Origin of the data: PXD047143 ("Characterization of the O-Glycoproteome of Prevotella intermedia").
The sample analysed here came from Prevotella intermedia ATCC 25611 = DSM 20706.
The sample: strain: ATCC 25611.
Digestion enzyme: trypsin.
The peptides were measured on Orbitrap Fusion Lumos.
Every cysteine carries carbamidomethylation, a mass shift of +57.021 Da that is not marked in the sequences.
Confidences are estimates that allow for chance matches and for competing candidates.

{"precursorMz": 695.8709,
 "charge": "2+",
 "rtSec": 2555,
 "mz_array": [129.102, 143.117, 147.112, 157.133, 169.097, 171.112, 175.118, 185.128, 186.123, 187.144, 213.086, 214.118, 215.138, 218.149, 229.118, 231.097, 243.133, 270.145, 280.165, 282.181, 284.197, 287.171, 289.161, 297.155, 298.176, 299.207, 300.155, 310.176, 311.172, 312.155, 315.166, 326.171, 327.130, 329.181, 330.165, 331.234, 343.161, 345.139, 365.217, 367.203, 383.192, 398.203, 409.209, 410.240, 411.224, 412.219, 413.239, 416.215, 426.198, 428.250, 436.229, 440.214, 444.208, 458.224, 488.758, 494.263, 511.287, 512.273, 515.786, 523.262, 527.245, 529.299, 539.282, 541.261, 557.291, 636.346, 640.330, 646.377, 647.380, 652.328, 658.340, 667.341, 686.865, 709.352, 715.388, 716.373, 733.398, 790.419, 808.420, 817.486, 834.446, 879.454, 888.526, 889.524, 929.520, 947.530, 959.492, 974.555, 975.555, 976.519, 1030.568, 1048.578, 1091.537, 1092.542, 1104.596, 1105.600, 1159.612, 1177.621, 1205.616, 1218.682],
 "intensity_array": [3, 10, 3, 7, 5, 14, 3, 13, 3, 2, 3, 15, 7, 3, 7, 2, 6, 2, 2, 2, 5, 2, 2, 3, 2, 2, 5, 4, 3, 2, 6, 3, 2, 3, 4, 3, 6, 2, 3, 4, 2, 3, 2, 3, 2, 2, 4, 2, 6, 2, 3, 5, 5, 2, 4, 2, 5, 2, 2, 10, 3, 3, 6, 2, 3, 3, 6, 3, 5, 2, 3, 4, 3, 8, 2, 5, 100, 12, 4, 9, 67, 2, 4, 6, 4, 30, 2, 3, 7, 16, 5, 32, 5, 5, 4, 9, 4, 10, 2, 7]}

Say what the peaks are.
175.118: y1, 186.123: a3, 187.144: int TL-CO, 213.086: int ET-H2O, 214.118: b3, 215.138: int TL, 229.118: int VE, 231.097: int ET, 280.165: int PIS-H2O, 289.161: y2, 298.176: int PIS, 312.155: int VET-H2O, 315.166: a4, 330.165: int VET, 343.161: b4, 367.203: y6++, 409.209: y7-NH3++, 416.215: a5, 426.198: b5-H2O, 436.229: y3, 444.208: b5, 515.786: y9-H2O++, 523.262: y4, 529.299: a6, 539.282: b6-H2O, 557.291: b6, 636.346: y5, 640.330: b7-H2O, 658.340: b7, 686.865: parent-H2O++, 715.388: y6-H2O, 716.373: y6-NH3, 733.398: y6, 834.446: y7, 929.520: y8-H2O, 947.530: y8, 1030.568: y9-H2O, 1048.578: y9, 1159.612: y10-H2O, 1177.621: y10

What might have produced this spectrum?
  GGVETLTPISFNR (near certain)
Probably mixed in: IAIDPAVGLNDYK [z=2] - 147.112: y1, 185.128: b2, 310.176: y2, 413.239: b4, 652.328: y5, 709.352: y6, 808.420: y7, 879.454: y8, 1091.537: y10